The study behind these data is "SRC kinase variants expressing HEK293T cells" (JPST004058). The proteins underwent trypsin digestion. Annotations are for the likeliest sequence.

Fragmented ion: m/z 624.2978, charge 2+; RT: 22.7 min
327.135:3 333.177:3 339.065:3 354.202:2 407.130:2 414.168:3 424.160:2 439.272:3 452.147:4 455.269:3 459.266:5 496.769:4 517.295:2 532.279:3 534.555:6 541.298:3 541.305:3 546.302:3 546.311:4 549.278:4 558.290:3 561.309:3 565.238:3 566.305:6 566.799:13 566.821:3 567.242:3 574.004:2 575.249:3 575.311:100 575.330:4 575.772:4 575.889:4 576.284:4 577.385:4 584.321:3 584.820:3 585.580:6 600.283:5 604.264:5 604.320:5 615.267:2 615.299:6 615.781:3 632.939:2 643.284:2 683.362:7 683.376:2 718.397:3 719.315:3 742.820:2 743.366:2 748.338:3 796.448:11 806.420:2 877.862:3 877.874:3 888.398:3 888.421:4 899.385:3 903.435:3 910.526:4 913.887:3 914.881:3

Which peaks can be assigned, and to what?
459.266 → y4+
546.302 → y5+
683.362 → y6+
796.448 → y7+
455.269 → y8++
339.065 → b3+
452.147 → b4+
565.238 → b5+
333.177 → y6-H2O++
532.279 → y10-NH3++
604.320 → b6-H3PO4+
424.160 → a4+
575.311 → prec-H3PO4++
615.299 → prec-H2O++
615.781 → prec-NH3++

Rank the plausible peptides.
1. S(ph)NGLIHSANVR - confident, 99%

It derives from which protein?
Kinesin-like protein KIF2C (KIF2C, Q99661), residues 22 to 32.

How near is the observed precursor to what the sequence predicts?
Expected m/z 624.2983; deviation -0.7 ppm.

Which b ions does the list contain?
b3, b4 and b5.

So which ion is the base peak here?
The ion prec-H3PO4++ accounts for m/z 575.311: the whole peptide after loss of phosphoric acid.